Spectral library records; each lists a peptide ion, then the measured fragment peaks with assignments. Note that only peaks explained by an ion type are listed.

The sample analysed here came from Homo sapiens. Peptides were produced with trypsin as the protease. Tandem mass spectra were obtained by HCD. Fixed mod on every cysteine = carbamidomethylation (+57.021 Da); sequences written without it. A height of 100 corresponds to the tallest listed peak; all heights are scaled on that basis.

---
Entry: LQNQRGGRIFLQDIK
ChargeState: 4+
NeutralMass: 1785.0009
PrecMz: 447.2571
mzs: [101.071, 120.081, 129.102, 130.086, 147.113, 225.123, 242.149, 242.186, 260.196, 357.176, 515.625, 558.312, 577.316, 585.827, 642.372, 706.395, 755.400, 763.910]
intensities: [7.6, 10.4, 57.8, 43.9, 81.3, 6.6, 8.6, 11.9, 100.0, 3.9, 26.2, 50.5, 7.0, 17.3, 8.4, 4.6, 6.0, 17.0]
annotation: ["Imm-Q", "Imm-F", "y1-H2O", "y1-NH3", "y1", "b2-NH3", "b2", "y2-H2O", "y2", "int(LQD)", "y13^3", "y14^3", "b10-NH3^2", "b10^2", "b11^2", "b12^2", "b13-NH3^2", "b13^2"]
Chance of being right: 99%

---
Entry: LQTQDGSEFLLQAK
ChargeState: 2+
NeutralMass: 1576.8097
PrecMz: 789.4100
mzs: [101.071, 102.055, 120.081, 129.102, 130.086, 147.113, 200.139, 212.103, 214.154, 218.149, 225.123, 230.113, 242.149, 244.093, 325.186, 326.170, 328.198, 329.181, 343.197, 345.140, 346.208, 459.292, 572.377, 609.310, 659.832, 719.445, 723.865, 848.489, 935.518, 992.538, 1107.565, 1218.600, 1235.628, 1318.669, 1336.674]
intensities: [13.6, 5.2, 9.0, 19.8, 8.5, 18.9, 4.6, 9.7, 8.1, 28.6, 34.2, 19.5, 100.0, 6.1, 7.6, 5.8, 13.7, 12.0, 17.0, 9.3, 26.7, 36.9, 20.2, 4.8, 5.4, 19.0, 13.9, 11.7, 15.0, 40.4, 55.3, 15.6, 19.4, 6.0, 77.0]
annotation: ["Imm-Q", "Imm-E", "Imm-F", "y1-H2O", "y1-NH3", "y1", "y2-H2O", "int(QT-H2O)", "a2", "y2", "b2-NH3", "int(QT)", "b2", "int(QD)", "b3-H2O", "b3-NH3", "y3-H2O", "y3-NH3", "b3", "int(TQD)", "y3", "y4", "y5", "y11-H2O^2", "y12-H2O^2", "y6", "y13-H2O^2", "y7", "y8", "y9", "y10", "y11-NH3", "y11", "y12-H2O", "y12"]
Chance of being right: 99%

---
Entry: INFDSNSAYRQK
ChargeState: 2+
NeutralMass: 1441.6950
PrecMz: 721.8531
mzs: [120.081, 129.102, 130.086, 147.112, 200.139, 211.107, 228.134, 234.124, 235.107, 258.145, 262.117, 263.101, 375.203, 377.145, 431.271, 477.241, 490.228, 534.755, 594.337, 599.288, 599.780, 608.291, 656.310, 656.799, 712.852, 713.341, 752.403, 866.445, 936.455, 953.477, 1050.491, 1051.479, 1068.504, 1168.528, 1198.547, 1215.573, 1312.585, 1329.614]
intensities: [20.1, 13.1, 7.5, 12.8, 11.6, 19.8, 100.0, 18.9, 5.7, 5.3, 15.4, 6.7, 10.2, 8.6, 15.1, 20.1, 9.3, 13.0, 21.1, 8.8, 6.7, 49.6, 5.5, 18.9, 8.6, 26.8, 32.9, 25.4, 8.8, 62.4, 5.2, 10.9, 65.8, 5.9, 10.8, 60.5, 7.4, 14.2]
annotation: ["Imm-F", "y1-H2O", "y1-NH3", "y1", "a2", "b2-NH3", "b2", "int(NF-CO)", "int(AY)", "y2-NH3", "int(NF)", "int(FD)", "b3", "int(NFD)", "y3", "y8^2", "b4", "y9^2", "y4", "y10-H2O^2", "y10-NH3^2", "y10^2", "y11-H2O^2", "y11-NH3^2", "p-H2O^2", "p-NH3^2", "y6", "y7", "y8-NH3", "y8", "y9-H2O", "y9-NH3", "y9", "b10", "y10-NH3", "y10", "y11-NH3", "y11"]
Chance of being right: 99%

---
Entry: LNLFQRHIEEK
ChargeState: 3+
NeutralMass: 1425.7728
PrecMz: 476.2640
mzs: [101.072, 102.055, 110.071, 120.081, 129.102, 130.086, 147.113, 200.139, 211.107, 228.134, 258.144, 276.156, 375.202, 387.187, 470.250, 543.787, 599.321, 600.329, 648.344, 648.841, 657.352, 1086.560]
intensities: [14.1, 18.1, 44.1, 70.3, 100.0, 50.8, 64.2, 35.4, 17.0, 47.6, 31.4, 22.4, 13.2, 21.2, 13.0, 44.3, 10.6, 52.6, 9.1, 19.8, 66.6, 11.2]
annotation: ["Imm-Q", "Imm-E", "Imm-H", "Imm-F", "y1-H2O", "y1-NH3", "y1", "a2", "b2-NH3", "b2", "y2-H2O", "y2", "int(NLF)", "y3-H2O", "y7^2", "y8^2", "b5-NH3", "y9^2", "y10-H2O^2", "y10-NH3^2", "y10^2", "y8"]
Chance of being right: 99%

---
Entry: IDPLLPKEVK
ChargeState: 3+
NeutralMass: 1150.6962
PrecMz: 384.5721
mzs: [129.102, 130.086, 147.113, 183.149, 185.092, 201.123, 211.144, 213.087, 226.154, 228.170, 229.118, 246.181, 300.689, 308.160, 308.534, 324.227, 326.170, 337.187, 355.197, 357.210, 375.222, 413.772, 439.252, 454.264, 462.298, 468.281, 503.314, 519.813, 582.363, 600.371, 678.418, 695.444, 713.454, 777.483, 826.536]
intensities: [30.8, 14.2, 23.4, 65.5, 11.4, 41.5, 68.4, 13.1, 19.1, 4.4, 24.9, 23.2, 7.9, 3.7, 6.1, 11.3, 32.7, 4.2, 15.0, 7.4, 11.6, 4.1, 6.4, 18.3, 39.1, 9.0, 7.4, 5.5, 6.7, 100.0, 5.6, 4.7, 46.3, 4.1, 20.4]
annotation: ["y1-H2O", "y1-NH3", "y1", "int(PL-CO)", "int(DP-CO)", "a2", "int(PL)", "int(DP)", "int(PK)", "y2-H2O", "b2", "y2", "y5^2", "b3-H2O", "y8^3", "int(PLL)", "b3", "int(PKE-H2O)", "int(PKE)", "y3-H2O", "y3", "y7^2", "b4", "int(PKEV)", "y8^2", "int(LPKE)", "y4", "y9^2", "y5-H2O", "y5", "int(PLLPKE)", "y6-H2O", "y6", "b7", "y7"]
Chance of being right: 99%